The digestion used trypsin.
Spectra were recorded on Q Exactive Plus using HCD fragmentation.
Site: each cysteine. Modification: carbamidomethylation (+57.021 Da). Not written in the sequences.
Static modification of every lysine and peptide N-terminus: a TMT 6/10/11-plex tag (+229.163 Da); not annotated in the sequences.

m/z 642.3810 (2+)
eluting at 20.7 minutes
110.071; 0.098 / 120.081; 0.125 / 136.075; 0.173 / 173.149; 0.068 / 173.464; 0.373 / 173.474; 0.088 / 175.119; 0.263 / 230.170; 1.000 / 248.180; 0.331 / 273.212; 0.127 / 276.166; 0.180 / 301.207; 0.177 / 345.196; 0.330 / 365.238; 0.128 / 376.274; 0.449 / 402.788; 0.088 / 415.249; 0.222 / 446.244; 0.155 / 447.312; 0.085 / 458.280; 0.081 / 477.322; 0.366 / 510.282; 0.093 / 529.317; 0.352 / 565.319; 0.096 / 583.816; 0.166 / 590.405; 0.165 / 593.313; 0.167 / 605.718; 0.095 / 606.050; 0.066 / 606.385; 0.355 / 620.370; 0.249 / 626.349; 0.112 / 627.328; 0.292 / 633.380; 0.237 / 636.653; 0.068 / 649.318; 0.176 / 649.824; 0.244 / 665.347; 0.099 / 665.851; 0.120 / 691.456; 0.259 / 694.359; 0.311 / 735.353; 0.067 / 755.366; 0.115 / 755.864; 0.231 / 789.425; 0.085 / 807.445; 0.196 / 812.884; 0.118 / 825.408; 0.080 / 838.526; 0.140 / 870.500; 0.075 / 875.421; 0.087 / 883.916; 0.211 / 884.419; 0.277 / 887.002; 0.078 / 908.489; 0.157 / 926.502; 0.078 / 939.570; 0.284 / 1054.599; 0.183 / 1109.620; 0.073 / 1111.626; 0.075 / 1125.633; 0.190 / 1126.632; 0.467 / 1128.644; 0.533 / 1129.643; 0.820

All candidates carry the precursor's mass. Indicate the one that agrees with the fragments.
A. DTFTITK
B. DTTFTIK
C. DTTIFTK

Candidate A. Matched fragment ions of the b and y series: 12 for A, 8 for B and 8 for C.

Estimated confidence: near certain, 99%
Fragment matches: 376.274 [y_1] | 477.322 [y_2] | 590.405 [y_3] | 691.456 [y_4] | 838.526 [y_5] | 939.570 [y_6] | 345.196 [b_1] | 446.244 [b_2] | 593.313 [b_3] | 694.359 [b_4] | 807.445 [b_5] | 908.489 [b_6] | 789.425 [b_5-18] | 565.319 [a_3] | 633.380 [precursor-18^2] | 120.081 [F immonium] | 230.170 [whole tag]